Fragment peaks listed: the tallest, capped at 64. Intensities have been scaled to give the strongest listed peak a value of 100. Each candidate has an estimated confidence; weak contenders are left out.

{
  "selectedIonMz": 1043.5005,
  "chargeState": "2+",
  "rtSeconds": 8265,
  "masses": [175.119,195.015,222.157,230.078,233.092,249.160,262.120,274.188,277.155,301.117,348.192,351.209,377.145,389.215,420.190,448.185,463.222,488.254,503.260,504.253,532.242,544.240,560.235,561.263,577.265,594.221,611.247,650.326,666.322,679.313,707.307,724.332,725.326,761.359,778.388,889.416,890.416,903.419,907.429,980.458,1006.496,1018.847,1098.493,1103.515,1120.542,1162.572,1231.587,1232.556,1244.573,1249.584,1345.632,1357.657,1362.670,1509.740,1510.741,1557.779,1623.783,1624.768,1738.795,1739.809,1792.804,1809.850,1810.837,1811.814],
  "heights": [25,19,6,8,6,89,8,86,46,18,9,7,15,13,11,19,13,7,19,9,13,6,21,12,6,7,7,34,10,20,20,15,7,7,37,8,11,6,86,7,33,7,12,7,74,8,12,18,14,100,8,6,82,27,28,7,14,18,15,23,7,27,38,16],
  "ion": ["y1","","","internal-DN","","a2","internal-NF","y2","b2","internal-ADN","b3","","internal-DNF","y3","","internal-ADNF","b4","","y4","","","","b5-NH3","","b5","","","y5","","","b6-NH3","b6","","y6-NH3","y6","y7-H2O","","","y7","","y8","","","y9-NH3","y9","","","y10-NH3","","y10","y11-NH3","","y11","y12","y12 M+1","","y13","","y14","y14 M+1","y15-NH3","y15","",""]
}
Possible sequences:
- YIADNFLENVEQFNDVR | 99%
Chemical formula: C93H136N24O31
Calculated mass: 2084.9803 Da
Mass error: +2.9 ppm
Share of listed intensity explained: 78%
Residues the ladder does not order: Y1-I2

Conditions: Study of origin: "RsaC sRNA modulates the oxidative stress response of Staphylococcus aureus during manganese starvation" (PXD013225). Species: Staphylococcus aureus. Conditions of this sample: material: cytoplasmic proteins; method: label-free nanoLC-MS/MS. Proteolysis was carried out with trypsin.